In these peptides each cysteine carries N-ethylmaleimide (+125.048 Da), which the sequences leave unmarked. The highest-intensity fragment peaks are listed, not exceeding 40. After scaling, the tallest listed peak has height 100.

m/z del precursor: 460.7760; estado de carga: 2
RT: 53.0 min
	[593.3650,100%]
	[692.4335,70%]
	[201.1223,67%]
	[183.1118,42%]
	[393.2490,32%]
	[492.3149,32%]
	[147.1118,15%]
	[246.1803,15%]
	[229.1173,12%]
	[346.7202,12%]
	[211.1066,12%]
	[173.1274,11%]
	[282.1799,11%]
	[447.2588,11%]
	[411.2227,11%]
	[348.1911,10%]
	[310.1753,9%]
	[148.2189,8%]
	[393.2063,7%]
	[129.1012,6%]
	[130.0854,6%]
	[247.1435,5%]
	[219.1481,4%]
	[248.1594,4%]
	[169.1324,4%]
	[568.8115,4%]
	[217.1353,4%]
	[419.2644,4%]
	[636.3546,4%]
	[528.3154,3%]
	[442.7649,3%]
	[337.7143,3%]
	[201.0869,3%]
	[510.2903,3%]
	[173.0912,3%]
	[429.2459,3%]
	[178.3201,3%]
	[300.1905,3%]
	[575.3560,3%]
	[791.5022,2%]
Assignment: EVVTVFVK (confident, 99%)
Calculated mass: 919.5379 Da; Precursor error: -0.5 ppm; Explained intensity: 78%; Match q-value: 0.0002; Neutral mass: 919.537 Da; Order not fixed by the main ion series: none
Identified fragments: 147.11 y1, 246.18 y2, 393.25 y3, 492.31 y4, 593.37 y5, 692.43 y6, 346.72 y6²⁺, 791.50 y7, 229.12 b2, 129.10 y1-H2O, 130.09 y1-NH3, 575.36 y5-H2O, 337.71 y6-H2O²⁺, 211.11 b2-H2O, 310.18 b3-H2O, 411.22 b4-H2O, 510.29 b5-H2O, 201.12 a2, 300.19 a3, 219.15 VF-CO internal, 247.14 VF internal, 348.19 TVF internal, 447.26 VTVF internal

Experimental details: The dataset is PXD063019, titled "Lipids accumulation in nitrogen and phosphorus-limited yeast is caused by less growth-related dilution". Species listed for the study: Yarrowia lipolytica and Rhodotorula toruloides. Conditions of this sample: strain: IFO0880; material: cells; method: label-free data-dependent acquisition, Orbitrap Fusion Lumos. The digesting enzyme was trypsin. Fragmentation technique: HCD.